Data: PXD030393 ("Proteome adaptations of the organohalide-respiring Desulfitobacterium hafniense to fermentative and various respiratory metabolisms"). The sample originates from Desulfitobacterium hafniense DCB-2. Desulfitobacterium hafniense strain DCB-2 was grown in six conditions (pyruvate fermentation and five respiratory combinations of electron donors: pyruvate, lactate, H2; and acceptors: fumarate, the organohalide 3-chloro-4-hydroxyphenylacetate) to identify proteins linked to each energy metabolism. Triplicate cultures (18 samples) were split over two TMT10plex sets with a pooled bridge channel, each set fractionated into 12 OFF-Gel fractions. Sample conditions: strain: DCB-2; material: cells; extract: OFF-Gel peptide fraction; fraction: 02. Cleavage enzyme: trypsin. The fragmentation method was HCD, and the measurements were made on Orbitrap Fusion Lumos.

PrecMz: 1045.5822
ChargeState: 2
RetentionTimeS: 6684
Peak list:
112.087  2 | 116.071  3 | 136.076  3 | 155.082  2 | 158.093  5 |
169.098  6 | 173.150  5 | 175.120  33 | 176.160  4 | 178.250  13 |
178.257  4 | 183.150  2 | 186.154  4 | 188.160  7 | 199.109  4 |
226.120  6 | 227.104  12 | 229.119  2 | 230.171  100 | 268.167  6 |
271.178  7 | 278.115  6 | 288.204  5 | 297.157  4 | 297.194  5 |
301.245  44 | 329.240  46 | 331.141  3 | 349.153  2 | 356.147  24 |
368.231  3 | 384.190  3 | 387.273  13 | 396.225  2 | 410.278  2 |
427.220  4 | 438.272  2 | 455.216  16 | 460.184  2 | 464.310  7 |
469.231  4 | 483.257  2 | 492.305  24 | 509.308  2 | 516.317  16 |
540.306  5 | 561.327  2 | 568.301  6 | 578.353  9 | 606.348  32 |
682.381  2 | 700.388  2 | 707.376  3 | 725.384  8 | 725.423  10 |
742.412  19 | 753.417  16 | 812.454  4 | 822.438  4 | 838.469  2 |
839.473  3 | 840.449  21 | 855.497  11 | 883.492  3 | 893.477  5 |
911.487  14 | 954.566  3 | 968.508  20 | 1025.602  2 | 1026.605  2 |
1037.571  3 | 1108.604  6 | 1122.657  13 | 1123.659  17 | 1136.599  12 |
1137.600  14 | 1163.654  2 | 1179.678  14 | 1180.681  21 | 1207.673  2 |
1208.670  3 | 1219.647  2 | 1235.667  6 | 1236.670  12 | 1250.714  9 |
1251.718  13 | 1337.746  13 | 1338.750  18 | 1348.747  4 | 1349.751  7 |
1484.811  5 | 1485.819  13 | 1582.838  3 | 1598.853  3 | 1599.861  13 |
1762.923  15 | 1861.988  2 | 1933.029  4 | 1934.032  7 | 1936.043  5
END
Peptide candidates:
1. [+229.1629]-VYNFSAGPAVLPEEVLR | 0.99
Modified residues: a TMT 6/10/11-plex tag on the N-terminus
Molecular formula: C94[13C]4H153N22[15N]O27
Calculated mass: 2089.1411 Da
Explained intensity: 79%
Bond coverage: 15 of 16
Taxon: Desulfitobacterium hafniense
Stretches of unproven order: P12-E13
Fragment annotation: [(230.171, "intact tag"), (329.240, "b1+"), (301.245, "a1+"), (175.120, "y1+"), (606.348, "b3+"), (356.147, "int PEE"), (492.305, "b2+"), (840.449, "b5+"), (968.508, "b7+"), (742.412, "y6+"), (1338.750, "y13+ isotope"), (1123.659, "y10+ isotope"), (516.317, "y4+"), (455.216, "int PEEV"), (753.417, "b4+"), (911.487, "b6+"), (1137.600, "b9+ isotope"), (1179.678, "y11+"), (1122.657, "y10+"), (1251.718, "y12+ isotope"), (1337.746, "y13+"), (387.273, "y3+"), (227.104, "int PE"), (1136.599, "b9+"), (855.497, "y7+"), (725.423, "a4+"), (578.353, "a3+"), (1250.714, "y12+"), (725.384, "y6-NH3+"), (464.310, "a2+"), (271.178, "y2-NH3+"), (1235.667, "b10+"), (226.120, "int AGP"), (169.098, "int PA"), (268.167, "int PAV"), (278.115, "int YN"), (568.301, "int PEEVL"), (1108.604, "a9+"), (1484.811, "y14+"), (158.093, "y1-NH3+"), (288.204, "y2+"), (893.477, "b6-H2O+"), (199.109, "int PE-CO"), (812.454, "a5+"), (297.157, "int AGPA"), (822.438, "b5-H2O+"), (1348.747, "b11+"), (469.231, "int LPEE"), (954.566, "y8+"), (883.492, "a6+"), (136.076, "Y immonium"), (1598.853, "y15+"), (331.141, "int NFS-H2O"), (1208.670, "a10+ isotope"), (229.119, "int EV"), (838.469, "y7-NH3+"), (155.082, "int GP"), (1026.605, "y9+ isotope"), (112.087, "R-NH3 immonium"), (1207.673, "a10+"), (1025.602, "y9+"), (349.153, "int NFS")]